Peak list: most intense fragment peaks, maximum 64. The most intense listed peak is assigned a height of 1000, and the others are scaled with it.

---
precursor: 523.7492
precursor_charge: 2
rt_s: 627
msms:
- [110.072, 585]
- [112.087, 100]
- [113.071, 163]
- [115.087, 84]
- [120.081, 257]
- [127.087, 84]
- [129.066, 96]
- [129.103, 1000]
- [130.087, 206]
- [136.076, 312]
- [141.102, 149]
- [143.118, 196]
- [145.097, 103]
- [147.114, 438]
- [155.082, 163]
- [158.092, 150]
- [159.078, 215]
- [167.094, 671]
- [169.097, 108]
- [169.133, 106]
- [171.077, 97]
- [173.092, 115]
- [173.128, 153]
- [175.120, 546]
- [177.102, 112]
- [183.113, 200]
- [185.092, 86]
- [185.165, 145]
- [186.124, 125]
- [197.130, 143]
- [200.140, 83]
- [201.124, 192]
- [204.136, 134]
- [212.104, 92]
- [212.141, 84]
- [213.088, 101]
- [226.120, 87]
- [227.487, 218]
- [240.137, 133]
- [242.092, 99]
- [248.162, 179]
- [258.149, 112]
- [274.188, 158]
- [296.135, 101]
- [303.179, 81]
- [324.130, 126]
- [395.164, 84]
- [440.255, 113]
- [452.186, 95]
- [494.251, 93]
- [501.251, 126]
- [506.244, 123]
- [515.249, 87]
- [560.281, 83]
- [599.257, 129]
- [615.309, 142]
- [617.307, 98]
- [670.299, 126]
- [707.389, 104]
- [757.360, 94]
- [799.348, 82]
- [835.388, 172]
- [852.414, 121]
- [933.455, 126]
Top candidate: H[Carbamidomethyl]EFQAETK
Confidence: about even
Also possible: [Carbamidomethyl]-HEFQAETK - less likely
Same sequence; the site is what is uncertain.
Species: Homo sapiens
Annotated peaks for the first candidate: 110.072 -> immonium H | 120.081 -> immonium F | 129.103 -> y1-H2O | 130.087 -> y1-NH3 | 147.114 -> y1 | 167.094 -> a1 | 248.162 -> y2 | 296.135 -> a2 | 324.130 -> b2 | 599.257 -> b4 | 670.299 -> b5 | 799.348 -> b6 | 835.388 -> y7-NH3 | 852.414 -> y7

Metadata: Taxonomy: Homo sapiens. The sample was digested using trypsin. Instrument and fragmentation method: Q Exactive HF, HCD.